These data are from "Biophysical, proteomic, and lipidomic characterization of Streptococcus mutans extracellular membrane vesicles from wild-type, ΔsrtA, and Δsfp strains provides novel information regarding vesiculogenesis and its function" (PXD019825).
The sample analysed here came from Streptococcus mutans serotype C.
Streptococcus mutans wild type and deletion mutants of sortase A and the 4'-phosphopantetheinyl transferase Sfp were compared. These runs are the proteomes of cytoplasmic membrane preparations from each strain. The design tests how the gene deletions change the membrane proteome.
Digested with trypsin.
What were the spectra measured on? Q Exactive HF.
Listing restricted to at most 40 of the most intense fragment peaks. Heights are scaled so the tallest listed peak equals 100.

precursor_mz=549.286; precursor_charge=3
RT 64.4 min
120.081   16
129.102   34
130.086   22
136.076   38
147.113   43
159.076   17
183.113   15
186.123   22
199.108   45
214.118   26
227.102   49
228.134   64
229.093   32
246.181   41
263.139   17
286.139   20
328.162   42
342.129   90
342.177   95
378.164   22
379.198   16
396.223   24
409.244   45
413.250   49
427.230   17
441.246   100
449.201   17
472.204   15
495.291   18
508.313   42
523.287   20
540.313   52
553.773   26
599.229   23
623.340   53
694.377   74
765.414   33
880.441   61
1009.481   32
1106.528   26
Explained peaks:
  147.113 y1
  246.181 y2
  409.244 y3
  508.313 y4
  623.340 y5
  694.377 y6
  765.414 y7
  880.441 y8
  1009.481 y9
  1106.528 y10
  553.773 y10++
  228.134 b2
  342.177 b3
  441.246 b4
  540.313 b5
  129.102 y1-H2O
  130.086 y1-NH3
  523.287 b5-NH3
  413.250 a4
  186.123 NV-CO internal
  199.108 PE-CO internal
  214.118 NV internal
  227.102 PE internal
  229.093 NN internal
  263.139 VY internal
  286.139 ADV internal
  328.162 NNV internal
  342.129 PED internal
  378.164 DVY internal
  427.230 NNVV internal
  449.201 ADVY internal
  599.229 PEDAAD internal
  136.076 immonium Y
Call: LNNVVPEDAADVYVK (0.99)
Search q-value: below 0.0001
Source protein: Cysteine synthase (cysK, A0AAX1JZP6)
Residues: 20-34
Precursor neutral mass: 1644.836 Da
Order not fixed by the main ion series: L1-N2